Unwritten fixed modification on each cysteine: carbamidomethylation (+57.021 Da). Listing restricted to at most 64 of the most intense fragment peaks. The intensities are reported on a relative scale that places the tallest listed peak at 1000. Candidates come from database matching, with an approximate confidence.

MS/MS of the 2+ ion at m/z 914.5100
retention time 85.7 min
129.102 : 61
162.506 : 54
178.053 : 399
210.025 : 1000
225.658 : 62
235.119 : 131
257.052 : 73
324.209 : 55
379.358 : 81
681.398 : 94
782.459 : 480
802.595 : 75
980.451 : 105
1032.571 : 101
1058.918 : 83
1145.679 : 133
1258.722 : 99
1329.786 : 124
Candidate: TYPHAIIAGIDRYPLK, probability 90%
Modifications: none
Formula: C86H134N22O22
Precursor error: +0.6 ppm
Protein's organism: Caenorhabditis elegans
Precursor neutral mass: 1827.005 Da
Residues whose order the peaks leave open: T1-Y2, P3-H4, A5-I6, A8-K16
Fragment matches:
129.102  y1-H2O
782.459  y14^2+
1032.571  y9
1145.679  y10
1329.786  y12

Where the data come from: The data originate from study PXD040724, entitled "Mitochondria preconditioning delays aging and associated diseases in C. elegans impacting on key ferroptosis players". Organism: Caenorhabditis elegans. Experimental condition: material: whole worms; extract: tryptic digest of worm lysate. Digest: trypsin. Spectra were acquired on Q Exactive.